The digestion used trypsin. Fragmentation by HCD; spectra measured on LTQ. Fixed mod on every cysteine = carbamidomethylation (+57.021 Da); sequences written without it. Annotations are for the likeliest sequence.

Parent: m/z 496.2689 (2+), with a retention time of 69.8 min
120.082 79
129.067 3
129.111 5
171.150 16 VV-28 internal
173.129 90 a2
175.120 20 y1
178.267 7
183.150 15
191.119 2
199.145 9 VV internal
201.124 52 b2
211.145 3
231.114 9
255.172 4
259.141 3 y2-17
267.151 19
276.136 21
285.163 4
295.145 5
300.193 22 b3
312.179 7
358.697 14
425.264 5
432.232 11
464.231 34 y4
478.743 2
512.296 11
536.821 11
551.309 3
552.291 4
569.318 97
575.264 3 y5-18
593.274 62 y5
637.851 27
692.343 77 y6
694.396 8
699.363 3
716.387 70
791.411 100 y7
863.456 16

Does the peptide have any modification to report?
None to report.

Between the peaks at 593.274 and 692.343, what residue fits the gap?
The gap comes to 99.069. The residue that fits is valine (V), residue mass 99.068.

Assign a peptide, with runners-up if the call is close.
SIVVEGMTR - 99%
Further peaks fit a co-eluting peptide: GAFFGSLHR [z=2] - b2 129.067, b3 276.136, y2 312.179, y3 425.264, y4 512.296, y5 569.318, y6 716.387, y7 863.456